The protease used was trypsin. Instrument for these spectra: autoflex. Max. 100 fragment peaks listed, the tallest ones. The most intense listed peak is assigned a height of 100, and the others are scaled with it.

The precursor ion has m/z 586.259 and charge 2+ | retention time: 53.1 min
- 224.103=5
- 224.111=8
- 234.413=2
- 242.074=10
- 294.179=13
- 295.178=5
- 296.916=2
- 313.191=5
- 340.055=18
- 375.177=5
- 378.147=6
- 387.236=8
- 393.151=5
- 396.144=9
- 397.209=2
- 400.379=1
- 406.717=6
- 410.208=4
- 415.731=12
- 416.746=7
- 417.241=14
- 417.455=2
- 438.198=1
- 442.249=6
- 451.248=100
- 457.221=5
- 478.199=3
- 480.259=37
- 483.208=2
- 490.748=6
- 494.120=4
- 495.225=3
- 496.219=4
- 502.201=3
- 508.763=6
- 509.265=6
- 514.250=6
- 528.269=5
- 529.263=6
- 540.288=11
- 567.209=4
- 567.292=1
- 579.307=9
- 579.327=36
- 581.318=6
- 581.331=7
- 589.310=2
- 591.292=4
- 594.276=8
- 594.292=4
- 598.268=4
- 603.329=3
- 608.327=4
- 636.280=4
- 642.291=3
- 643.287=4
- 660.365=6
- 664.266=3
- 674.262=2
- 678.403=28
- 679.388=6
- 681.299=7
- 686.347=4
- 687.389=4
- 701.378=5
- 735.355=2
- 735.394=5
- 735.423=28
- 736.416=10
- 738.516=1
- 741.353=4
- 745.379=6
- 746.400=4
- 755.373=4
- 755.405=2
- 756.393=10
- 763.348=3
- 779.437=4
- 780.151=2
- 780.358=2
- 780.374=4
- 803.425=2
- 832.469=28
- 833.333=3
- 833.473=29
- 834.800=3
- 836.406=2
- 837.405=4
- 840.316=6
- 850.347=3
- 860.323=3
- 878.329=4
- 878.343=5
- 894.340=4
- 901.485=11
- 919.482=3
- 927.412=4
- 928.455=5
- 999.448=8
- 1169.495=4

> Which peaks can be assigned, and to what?
294.179 -> y2 +FK | 480.259 -> y3 +W | 579.327 -> y4 +V | 678.403 -> y5 +V | 735.423 -> y6 +G | 832.469 -> y7 +P | 416.746 -> y7(2+) | 340.055 -> b3 +GDS(+79.97) | 494.120 -> b5 +PG | 878.343 -> b8 +VVW | 901.485 -> y8-H3PO4 | 451.248 -> y8-H3PO4(2+) | 508.763 -> y9-H3PO4(2+) | 242.074 -> b3-H3PO4 | 396.144 -> b5-H3PO4 | 495.225 -> b6-H3PO4 | 594.292 -> b7-H3PO4 | 674.262 -> b7-H2O | 780.374 -> b8-H3PO4 | 860.323 -> b8-H2O | 850.347 -> a8 | 509.265 -> y9-H3PO4(2+) isotope | 833.473 -> y7 isotope

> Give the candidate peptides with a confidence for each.
GDS(+79.97)PGVVWFK [near certain, 99%]

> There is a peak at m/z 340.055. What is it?
m/z 340.055 is due to b3, that is, the first 3 residues (GDS), charge 1+.

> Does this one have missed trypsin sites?
None were missed.

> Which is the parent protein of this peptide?
Caspase-1 (CASP1, P29466), residues 287 to 296.

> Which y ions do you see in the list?
y2, y3, y4, y5, y6 and y7.